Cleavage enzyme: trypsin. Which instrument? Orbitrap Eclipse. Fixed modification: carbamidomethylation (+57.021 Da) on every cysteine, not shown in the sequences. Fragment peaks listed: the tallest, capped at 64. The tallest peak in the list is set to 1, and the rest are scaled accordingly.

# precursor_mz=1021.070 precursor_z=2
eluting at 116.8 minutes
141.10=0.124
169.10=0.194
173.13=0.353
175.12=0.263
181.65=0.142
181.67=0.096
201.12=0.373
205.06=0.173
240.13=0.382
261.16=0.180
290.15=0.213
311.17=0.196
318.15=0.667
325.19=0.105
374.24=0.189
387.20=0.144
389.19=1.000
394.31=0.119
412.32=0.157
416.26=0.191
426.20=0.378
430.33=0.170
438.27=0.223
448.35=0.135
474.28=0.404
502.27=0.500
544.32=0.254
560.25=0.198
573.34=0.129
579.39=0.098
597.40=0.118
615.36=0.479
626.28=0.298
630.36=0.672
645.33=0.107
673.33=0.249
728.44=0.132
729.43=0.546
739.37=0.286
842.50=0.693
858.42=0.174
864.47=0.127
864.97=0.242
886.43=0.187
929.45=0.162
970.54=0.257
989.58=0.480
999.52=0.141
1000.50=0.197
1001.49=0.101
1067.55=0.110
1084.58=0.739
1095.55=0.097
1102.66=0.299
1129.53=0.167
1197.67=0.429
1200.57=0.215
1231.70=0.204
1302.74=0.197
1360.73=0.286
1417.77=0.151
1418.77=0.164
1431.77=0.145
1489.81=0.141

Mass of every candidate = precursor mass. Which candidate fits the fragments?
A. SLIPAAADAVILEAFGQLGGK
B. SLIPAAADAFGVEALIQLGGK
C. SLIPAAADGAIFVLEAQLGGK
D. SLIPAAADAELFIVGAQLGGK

Candidate D: SLIPAAADAELFIVGAQLGGK.

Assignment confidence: very strong, 99%
Annotation: {"261.16": "y3", "374.24": "y4", "573.34": "y6", "630.36": "y7", "729.43": "y8", "842.50": "y9", "989.58": "y10", "1102.66": "y11", "1231.70": "y12", "1302.74": "y13", "1417.77": "y14", "864.47": "y18++", "201.12": "b2", "173.13": "a2", "240.13": "internal-PAA", "311.17": "internal-PAAA", "426.20": "internal-PAAAD", "864.97": "y18++ iso1", "1418.77": "y14 iso1"}